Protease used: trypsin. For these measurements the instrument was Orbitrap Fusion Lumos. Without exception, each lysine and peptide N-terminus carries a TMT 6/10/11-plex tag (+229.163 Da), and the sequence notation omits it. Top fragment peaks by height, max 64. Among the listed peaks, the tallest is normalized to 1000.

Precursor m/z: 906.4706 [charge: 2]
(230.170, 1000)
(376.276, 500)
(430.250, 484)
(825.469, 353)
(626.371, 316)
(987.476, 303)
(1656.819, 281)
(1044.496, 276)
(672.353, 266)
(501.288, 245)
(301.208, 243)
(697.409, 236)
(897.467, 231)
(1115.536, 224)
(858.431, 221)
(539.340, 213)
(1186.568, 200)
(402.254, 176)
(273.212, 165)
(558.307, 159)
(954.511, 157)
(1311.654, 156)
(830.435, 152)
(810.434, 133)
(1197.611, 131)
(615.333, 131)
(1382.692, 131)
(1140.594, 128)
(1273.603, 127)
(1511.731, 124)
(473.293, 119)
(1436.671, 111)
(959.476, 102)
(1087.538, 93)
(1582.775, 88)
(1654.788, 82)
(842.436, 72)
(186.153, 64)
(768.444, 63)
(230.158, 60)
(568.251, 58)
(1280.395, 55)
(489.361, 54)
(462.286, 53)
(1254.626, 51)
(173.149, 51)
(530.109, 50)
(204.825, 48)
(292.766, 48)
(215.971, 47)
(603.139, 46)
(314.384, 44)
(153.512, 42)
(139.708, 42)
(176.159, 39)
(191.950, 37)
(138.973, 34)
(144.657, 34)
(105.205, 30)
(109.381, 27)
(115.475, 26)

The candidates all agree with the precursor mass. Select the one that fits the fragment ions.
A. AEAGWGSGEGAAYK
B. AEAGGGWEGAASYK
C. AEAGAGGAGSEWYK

B, namely AEAGGGWEGAASYK.

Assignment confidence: 0.99
Peak identities: whole tag (230.17), a1 (273.21), b1 (301.21), y1 (376.28), a2 (402.25), b2 (430.25), a3 (473.29), b3 (501.29), y2 (539.34), b4 (558.31), b5 (615.33), y3 (626.37), b6 (672.35), y4 (697.41), y5 (768.44), y6 (825.47), a7 (830.44), b7 (858.43), p-H2O²⁺ (897.47), y7 (954.51), a8 (959.48), b8 (987.48), b9 (1044.50), a10 (1087.54), b10 (1115.54), y8 (1140.59), b11 (1186.57), y9 (1197.61), y10 (1254.63), b12 (1273.60), y11 (1311.65), y12 (1382.69), b13 (1436.67), y13 (1511.73)